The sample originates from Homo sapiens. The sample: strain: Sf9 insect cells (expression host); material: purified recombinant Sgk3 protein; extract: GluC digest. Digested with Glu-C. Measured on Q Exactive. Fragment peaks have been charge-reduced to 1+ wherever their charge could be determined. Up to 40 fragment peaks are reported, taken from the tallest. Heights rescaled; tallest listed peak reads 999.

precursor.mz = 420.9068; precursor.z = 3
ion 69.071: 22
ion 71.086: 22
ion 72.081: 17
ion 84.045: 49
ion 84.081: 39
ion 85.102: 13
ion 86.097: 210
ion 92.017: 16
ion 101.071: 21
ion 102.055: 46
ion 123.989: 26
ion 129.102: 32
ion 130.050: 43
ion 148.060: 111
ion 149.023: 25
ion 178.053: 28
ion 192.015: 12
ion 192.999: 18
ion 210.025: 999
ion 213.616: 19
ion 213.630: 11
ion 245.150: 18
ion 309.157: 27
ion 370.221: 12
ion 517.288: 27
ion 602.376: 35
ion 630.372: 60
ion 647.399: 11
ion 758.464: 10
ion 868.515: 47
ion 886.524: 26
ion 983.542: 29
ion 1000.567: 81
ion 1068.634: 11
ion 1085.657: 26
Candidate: VRNFLKQNIE
Estimated probability: 0.99
Chemical formula: C56H93N17O16; Error: -0.0 ppm; Backbone bonds with an ion: 7 of 9; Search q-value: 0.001
Assignments: {"immonium V": 72.081, "immonium E-H2O": 84.045, "immonium K-NH3": 84.081, "immonium L/I": 86.097, "immonium Q": 101.071, "immonium E": 102.055, "y1-H2O": 130.050, "y1": 148.060, "b3": 370.221, "b4": 517.288, "a5": 602.376, "b5": 630.372, "b6": 758.464, "b7-H2O": 868.515, "b7": 886.524, "b8-NH3": 983.542, "b8": 1000.567}